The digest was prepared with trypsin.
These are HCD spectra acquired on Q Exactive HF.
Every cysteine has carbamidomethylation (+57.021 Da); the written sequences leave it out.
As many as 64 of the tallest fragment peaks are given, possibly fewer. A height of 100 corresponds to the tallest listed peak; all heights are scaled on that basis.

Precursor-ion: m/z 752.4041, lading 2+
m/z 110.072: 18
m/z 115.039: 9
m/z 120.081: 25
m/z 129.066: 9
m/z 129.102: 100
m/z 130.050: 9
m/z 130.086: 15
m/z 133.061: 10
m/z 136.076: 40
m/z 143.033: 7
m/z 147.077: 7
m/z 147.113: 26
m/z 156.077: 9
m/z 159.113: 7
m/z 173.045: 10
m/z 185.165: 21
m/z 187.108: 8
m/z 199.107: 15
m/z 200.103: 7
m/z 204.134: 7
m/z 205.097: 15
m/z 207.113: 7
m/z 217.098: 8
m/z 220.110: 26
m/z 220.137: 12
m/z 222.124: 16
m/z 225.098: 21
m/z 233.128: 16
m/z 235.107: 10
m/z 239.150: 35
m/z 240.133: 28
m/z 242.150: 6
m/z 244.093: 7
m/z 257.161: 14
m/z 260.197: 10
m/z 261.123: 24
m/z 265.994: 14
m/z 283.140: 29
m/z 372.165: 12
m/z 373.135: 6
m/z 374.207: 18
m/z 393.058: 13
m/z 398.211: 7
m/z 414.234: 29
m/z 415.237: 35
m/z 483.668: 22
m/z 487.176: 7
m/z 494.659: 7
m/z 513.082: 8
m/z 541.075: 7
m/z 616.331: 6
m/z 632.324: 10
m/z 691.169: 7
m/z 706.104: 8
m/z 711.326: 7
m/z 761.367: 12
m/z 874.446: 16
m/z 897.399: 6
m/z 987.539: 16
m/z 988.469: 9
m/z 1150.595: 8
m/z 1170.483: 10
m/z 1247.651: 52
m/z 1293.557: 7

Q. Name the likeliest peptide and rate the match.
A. KQPYIIENEEIK
How sure: very high

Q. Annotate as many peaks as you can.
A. y1-H2O (129.102); y1-NH3 (130.086); imm(Y) (136.076); y1 (147.113); b2-H2O (239.150); b2-NH3 (240.133); b2 (257.161); y2 (260.197); int(ENE) (373.135); int(PYI) (374.207); int(PYIIE) (616.331); y5 (632.324); y6 (761.367); y7 (874.446); y8 (987.539); y9 (1150.595); y10 (1247.651)

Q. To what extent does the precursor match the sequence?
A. The calculated m/z is 752.4063, so the error is -2.9 ppm.